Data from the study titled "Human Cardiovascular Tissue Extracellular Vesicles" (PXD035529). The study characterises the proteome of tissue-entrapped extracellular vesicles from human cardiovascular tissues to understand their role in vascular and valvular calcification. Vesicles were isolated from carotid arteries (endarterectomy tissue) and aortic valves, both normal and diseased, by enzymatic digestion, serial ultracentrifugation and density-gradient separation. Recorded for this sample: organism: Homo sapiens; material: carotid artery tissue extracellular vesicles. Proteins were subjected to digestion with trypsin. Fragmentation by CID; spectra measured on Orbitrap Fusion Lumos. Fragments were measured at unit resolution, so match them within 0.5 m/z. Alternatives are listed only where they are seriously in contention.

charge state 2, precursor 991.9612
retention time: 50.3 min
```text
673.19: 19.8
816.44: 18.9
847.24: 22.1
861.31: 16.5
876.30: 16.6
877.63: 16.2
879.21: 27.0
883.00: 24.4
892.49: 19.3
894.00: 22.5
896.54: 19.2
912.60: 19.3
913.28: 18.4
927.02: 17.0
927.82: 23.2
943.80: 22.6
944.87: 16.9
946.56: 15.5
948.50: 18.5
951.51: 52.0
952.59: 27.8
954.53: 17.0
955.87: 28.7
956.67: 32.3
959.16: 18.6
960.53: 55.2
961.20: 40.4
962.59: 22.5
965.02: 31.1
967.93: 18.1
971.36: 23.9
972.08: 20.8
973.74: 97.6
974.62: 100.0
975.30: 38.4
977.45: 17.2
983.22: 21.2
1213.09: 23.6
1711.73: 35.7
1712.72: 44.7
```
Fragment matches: no assignments
Interpretation: unknown